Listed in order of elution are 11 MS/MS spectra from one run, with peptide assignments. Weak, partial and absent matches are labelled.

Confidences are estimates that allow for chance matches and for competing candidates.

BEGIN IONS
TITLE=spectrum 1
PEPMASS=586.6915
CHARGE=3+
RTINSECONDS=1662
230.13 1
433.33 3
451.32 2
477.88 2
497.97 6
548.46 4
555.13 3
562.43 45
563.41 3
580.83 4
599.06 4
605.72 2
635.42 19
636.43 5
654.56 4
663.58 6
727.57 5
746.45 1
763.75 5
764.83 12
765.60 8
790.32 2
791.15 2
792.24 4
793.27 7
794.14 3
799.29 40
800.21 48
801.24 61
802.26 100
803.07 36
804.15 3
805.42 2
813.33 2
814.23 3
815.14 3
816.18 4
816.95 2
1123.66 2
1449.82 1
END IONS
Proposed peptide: [TMTpro]-QEK[TMTpro]EPSK[TMTpro]
Certainty: near certain, 98%
Calculated monoisotopic mass: 1757.0505 Da; Mass error: +1.2 ppm; Neutral mass: 1757.053 Da; Stretches of unproven order: P5-S6
What each peak is:
433.33: b1+
451.32: y1+
497.97: b3++
562.43: b2+ or b4++
580.83: prec-H2O+++
599.06: y5++
635.42: y3+
636.43: y3+ M+1
663.58: y6++
764.83: y4+
1123.66: b4+

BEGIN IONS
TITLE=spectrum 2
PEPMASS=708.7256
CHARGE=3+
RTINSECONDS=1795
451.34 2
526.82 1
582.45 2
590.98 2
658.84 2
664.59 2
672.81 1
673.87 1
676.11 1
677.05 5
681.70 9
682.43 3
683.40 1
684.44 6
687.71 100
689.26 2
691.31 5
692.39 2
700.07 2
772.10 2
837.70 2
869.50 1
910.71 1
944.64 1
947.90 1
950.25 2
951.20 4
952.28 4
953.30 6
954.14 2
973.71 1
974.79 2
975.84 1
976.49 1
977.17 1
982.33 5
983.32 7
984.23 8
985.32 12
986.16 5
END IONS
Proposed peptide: [TMTpro]-GK[TMTpro]EEQM[Oxidation]NTMK[TMTpro]
Certainty: very likely, 90%
Calculated monoisotopic mass: 2123.1536 Da; Mass error: +0.6 ppm; Neutral mass: 2123.155 Da; Stretches of unproven order: G1-T8
What each peak is:
451.34: y1+
772.10: b8++

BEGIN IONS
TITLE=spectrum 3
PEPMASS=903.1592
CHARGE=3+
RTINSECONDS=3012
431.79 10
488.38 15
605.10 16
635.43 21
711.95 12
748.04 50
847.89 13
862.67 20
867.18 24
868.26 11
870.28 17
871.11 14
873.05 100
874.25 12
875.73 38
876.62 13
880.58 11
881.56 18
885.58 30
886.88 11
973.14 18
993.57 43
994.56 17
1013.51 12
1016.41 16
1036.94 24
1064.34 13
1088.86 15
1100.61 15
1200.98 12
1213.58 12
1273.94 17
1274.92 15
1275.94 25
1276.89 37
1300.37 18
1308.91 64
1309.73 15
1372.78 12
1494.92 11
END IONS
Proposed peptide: [TMTpro]-YSEVDDSLPSGGEK[TMTpro]PSK[TMTpro]
Certainty: very likely, 90%
Calculated monoisotopic mass: 2706.4534 Da; Mass error: +0.9 ppm; Neutral mass: 2706.456 Da; Stretches of unproven order: Y1-D6, P9-K14, P15-K17
What each peak is:
635.43: y3+
748.04: y9++
847.89: y11++
880.58: b5-H2O+
1013.51: b6+
1036.94: b14++
1100.61: b7+
1213.58: b8+
1494.92: y9+

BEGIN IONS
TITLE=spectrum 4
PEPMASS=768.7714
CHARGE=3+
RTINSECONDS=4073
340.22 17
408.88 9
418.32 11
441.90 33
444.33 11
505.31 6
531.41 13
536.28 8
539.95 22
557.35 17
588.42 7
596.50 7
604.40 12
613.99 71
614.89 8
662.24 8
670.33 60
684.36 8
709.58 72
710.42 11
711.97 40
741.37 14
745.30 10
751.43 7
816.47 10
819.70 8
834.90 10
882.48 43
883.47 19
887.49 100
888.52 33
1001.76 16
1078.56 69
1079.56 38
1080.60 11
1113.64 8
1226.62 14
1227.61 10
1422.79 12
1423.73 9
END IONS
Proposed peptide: [TMTpro]-GIVNGAAPELPVPTGGPAVGAR
Certainty: very likely, 90%
Calculated monoisotopic mass: 2303.2922 Da; Mass error: +0.1 ppm; Neutral mass: 2303.292 Da; Stretches of unproven order: G1-A6, P8-E9, P13-T14, G15-V19, G20-R22
What each peak is:
408.88: b6++
441.90: y10++
444.33: b7++
539.95: y12++
557.35: b9++ or b3-NH3+
596.50: y13++
613.99: b10++
662.24: b11++
670.33: b4-H2O+
684.36: y8+
709.58: y15++
711.97: b12++
745.30: b5+ or y16++
751.43: b13-H2O++
816.47: b6+
882.48: y10+
883.47: y10+ M+1
887.49: b7+
888.52: b7+ M+1
1001.76: b19++
1078.56: y12+
1079.56: y12+ M+1
1113.64: b9+
1226.62: b10+
1227.61: b10+ M+1
1422.79: b12+
1423.73: b12+ M+1

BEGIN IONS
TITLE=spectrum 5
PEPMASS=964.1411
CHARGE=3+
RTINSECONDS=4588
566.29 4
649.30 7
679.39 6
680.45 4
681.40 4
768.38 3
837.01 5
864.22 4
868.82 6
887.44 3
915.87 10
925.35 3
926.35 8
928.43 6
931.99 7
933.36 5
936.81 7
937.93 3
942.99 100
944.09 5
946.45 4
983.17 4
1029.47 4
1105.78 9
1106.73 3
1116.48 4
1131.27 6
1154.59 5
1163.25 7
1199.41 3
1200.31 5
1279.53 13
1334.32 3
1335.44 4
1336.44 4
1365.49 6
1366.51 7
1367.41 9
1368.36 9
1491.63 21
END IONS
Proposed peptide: [TMTpro]-AAGLATM[Oxidation]ISTMRPDIDNMDEYVR
Certainty: likely, 65%
Close rivals: [TMTpro]-AAGLATMISTM[Oxidation]RPDIDNMDEYVR, long shot, 25%
These differ only in where the modification sits.
Neutral mass: 2889.401 Da
What each peak is (top candidate):
566.29: y4+
926.35: y7+
983.17: b16++
1105.78: b18++
1163.25: b19++
1366.51: y11+

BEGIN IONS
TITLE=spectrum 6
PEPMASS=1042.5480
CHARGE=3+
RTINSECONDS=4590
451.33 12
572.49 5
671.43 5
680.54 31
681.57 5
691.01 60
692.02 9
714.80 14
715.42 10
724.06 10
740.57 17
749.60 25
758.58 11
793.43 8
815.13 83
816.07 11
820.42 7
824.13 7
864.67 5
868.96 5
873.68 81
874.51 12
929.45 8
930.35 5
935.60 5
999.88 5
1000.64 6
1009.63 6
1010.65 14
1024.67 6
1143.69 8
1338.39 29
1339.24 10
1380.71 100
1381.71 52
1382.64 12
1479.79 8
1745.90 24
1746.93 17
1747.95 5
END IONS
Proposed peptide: [TMTpro]-AQNSDPILDTSSLVPGC[Carbamidomethyl]SSVDNIK[TMTpro]
Certainty: very likely, 90%
Calculated monoisotopic mass: 3124.6207 Da; Mass error: +0.5 ppm; Neutral mass: 3124.622 Da; Stretches of unproven order: A1-D5, P6-L8, D9-T10, S12-L13, P15-V20, D21-I23
What each peak is:
451.33: y1+
572.49: b8++
680.54: b10++
691.01: y10++
724.06: b11++
740.57: y11++
758.58: b12-H2O++
793.43: y4+
815.13: b13-H2O++
820.42: b5+
824.13: b13++
864.67: b14-H2O++
873.68: b14++
1143.69: b8+
1338.39: b23++
1380.71: y10+
1381.71: y10+ M+1
1479.79: y11+
1745.90: b14+
1746.93: b14+ M+1

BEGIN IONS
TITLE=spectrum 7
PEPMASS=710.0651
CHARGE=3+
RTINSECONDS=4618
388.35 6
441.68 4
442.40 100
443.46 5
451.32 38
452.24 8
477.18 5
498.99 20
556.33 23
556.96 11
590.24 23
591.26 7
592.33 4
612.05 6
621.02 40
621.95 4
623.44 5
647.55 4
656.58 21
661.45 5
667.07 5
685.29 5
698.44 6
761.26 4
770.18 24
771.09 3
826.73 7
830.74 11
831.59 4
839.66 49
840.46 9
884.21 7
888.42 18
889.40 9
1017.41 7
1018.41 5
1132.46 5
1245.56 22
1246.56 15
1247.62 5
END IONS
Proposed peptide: [Acetyl]-SMTDLLNAEDIK[TMTpro]K[TMTpro]
Certainty: near certain, 99%
Calculated monoisotopic mass: 2127.1743 Da; Mass error: -0.4 ppm; Neutral mass: 2127.173 Da; Stretches of unproven order: S1-T3, L6-N7
What each peak is:
442.40: y2++
451.32: y1+
452.24: y1+ M+1
477.18: b4+
498.99: y3++
556.33: y4++
590.24: b5+
591.26: b5+ M+1
621.02: y5++
647.55: y6-H2O++
656.58: y6++
685.29: b6-H2O+
770.18: y8++
826.73: y9++
830.74: b12-H2O++ or b12-NH3++
839.66: b12++
884.21: y10++
888.42: b8+
889.40: b8+ M+1
1017.41: b9+
1018.41: b9+ M+1
1132.46: b10+
1245.56: b11+
1246.56: b11+ M+1

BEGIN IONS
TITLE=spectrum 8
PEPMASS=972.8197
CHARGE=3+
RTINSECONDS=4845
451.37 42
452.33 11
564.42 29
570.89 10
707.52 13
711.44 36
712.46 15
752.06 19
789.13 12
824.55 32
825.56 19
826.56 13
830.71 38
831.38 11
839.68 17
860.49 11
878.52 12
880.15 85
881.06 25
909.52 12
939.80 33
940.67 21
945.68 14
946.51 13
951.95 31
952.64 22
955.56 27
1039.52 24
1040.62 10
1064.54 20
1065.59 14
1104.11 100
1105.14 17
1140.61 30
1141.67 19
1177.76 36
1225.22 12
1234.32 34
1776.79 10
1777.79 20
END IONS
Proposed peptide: [TMTpro]-SEVEEWSDM[Oxidation]YTVTSQLM[Oxidation]LK[TMTpro]
Certainty: near certain, 99%
Calculated monoisotopic mass: 2915.4430 Da; Mass error: -1.9 ppm; Neutral mass: 2915.437 Da; Stretches of unproven order: S1-E5, S7-M9
What each peak is:
451.37: y1+
452.33: y1+ M+1
564.42: y2+
570.89: y7++
707.52: b9++
711.44: y3+
712.46: y3+ M+1
789.13: b10++
824.55: y4+
825.56: y4+ M+1
830.71: b11-H2O++
839.68: b11++
860.49: b5-H2O+
878.52: b5+
880.15: b12-H2O++
939.80: b13++
952.64: y5+
1039.52: y6+
1040.62: y6+ M+1
1064.54: b6+
1065.59: b6+ M+1
1140.61: y7+
1141.67: y7+ M+1
1776.79: b12+

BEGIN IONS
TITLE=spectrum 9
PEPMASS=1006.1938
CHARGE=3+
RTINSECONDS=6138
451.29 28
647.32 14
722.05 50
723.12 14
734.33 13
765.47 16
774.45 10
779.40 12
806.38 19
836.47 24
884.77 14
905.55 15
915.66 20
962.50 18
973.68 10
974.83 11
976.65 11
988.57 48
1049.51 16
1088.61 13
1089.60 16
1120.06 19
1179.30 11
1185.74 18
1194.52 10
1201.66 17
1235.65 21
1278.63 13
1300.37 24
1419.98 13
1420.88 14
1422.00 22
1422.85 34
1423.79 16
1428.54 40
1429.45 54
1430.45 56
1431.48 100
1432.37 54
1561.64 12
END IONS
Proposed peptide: [TMTpro]-LENLNEAIEEDIVQSVLRPTNC[Carbamidomethyl]R
Certainty: very likely, 90%
Calculated monoisotopic mass: 3015.5620 Da; Mass error: -0.8 ppm; Neutral mass: 3015.560 Da; Stretches of unproven order: N3-L4, N5-A7, E9-D11, I12-R18, P19-C22
What each peak is:
647.32: y5+
722.05: y12++
774.45: b4+
1088.61: b7+
1185.74: b18++
1201.66: b8+
1235.65: y21++
1300.37: y22++
1422.00: b22++

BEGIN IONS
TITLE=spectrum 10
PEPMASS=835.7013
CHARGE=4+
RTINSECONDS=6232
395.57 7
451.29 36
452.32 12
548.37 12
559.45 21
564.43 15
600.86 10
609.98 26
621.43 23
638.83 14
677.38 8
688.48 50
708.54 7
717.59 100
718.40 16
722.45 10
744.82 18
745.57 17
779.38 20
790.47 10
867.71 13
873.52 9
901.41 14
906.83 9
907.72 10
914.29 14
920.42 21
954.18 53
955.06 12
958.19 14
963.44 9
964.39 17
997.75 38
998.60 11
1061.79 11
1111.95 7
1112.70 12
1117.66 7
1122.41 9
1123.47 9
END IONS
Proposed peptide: [TMTpro]-ASDVLLDVTQSPGDGSGLMLEEVTGLK[TMTpro]
Certainty: very likely, 90%
Calculated monoisotopic mass: 3338.7776 Da; Mass error: -0.5 ppm; Neutral mass: 3338.776 Da; Stretches of unproven order: A1-V4, L6-V8, P12-V23
What each peak is:
451.29: y1+
452.32: y1+ M+1
564.43: y2+
621.43: y3+
677.38: b4+
717.59: b11++
722.45: y4+
790.47: b5+
954.18: y16++
997.75: y17++
1061.79: y18++
1111.95: y19++
1117.66: b8+

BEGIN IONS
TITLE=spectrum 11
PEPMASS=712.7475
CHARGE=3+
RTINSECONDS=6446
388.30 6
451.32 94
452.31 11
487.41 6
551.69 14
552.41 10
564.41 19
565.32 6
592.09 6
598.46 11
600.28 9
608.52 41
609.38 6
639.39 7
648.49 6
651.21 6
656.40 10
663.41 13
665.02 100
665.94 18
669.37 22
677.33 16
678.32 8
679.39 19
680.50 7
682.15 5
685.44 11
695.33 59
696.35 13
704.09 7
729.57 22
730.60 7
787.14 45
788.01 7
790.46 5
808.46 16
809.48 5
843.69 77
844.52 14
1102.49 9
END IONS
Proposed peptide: [TMTpro]-ESPELLELIEDLK[TMTpro]
Certainty: near certain, 99%
Calculated monoisotopic mass: 2135.2222 Da; Mass error: -0.7 ppm; Neutral mass: 2135.221 Da; Stretches of unproven order: E1-E4
What each peak is:
451.32: y1+
452.31: y1+ M+1
487.41: b6++
551.69: b7++
564.41: y2+
565.32: y2+ M+1
600.28: b3-H2O+
608.52: b8++
665.02: b9++
679.39: y3+
680.50: y3+ M+1
695.33: y9++
729.57: b10++
787.14: b11++
790.46: y4-H2O+
808.46: y4+
809.48: y4+ M+1
843.69: b12++
1102.49: b7+

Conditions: The sample under study is from Homo sapiens. The study tested whether extending the post-mortem interval from 12 to 18 hours changes transcript and protein abundance in human donor retinas. Paired eyes from 7 donors were used: the right eye retina was preserved at 12 hours and the left eye at 18 hours. Proteins were measured by TMTpro 16-plex quantitative proteomics, with all samples in one multiplex split into high-pH fractions. Experimental condition: material: retina (macular punch inferior to fovea); mixed in multiplex: post-mortem interval 12 h and 18 h, 7 donors; fraction: high pH fraction 26% acetonitrile. enzyme=trypsin. The instrument was Orbitrap Eclipse, and the fragmentation method was CID. Fragment m/z values are accurate only to about 0.5.